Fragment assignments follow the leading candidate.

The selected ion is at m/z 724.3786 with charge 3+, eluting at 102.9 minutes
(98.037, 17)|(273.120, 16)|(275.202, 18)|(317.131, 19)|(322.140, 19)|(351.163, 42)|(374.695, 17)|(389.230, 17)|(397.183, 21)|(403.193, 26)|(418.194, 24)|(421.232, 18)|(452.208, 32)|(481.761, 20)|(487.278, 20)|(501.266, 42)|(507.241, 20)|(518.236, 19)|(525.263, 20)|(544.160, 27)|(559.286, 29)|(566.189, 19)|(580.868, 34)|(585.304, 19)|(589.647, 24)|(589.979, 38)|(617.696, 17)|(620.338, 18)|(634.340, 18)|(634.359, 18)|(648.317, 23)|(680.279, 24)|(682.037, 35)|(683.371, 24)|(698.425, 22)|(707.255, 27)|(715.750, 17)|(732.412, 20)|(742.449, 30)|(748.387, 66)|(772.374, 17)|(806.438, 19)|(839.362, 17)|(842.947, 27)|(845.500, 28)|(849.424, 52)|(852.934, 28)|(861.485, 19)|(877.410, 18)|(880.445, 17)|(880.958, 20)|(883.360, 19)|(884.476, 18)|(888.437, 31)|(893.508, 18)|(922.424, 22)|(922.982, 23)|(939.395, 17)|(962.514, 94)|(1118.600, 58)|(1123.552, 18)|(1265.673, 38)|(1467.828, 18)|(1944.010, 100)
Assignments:
275.20 → y2
322.14 → internal-TGY
374.70 → y6^2
481.76 → y8^2
501.27 → y4-NH3
732.41 → y13^2
748.39 → y6
849.42 → y7
884.48 → y16-NH3^2
888.44 → b9-H2O
962.51 → y8
1118.60 → y10
1265.67 → y11
Putative IDs: {"EVTGTGYVVFGVITTENEKK": "90%"}
Mods: none
Molecular formula: C97H155N23O33
Monoisotopic mass: 2170.1158 Da
Error: -0.8 ppm
Bond coverage: 7 of 19
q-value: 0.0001

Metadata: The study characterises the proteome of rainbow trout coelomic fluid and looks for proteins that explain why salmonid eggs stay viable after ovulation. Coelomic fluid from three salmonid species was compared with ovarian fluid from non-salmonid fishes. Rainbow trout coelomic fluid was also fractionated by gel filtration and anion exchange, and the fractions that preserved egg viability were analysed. Digestion: trypsin. Acquisition instrument: timsTOF Pro.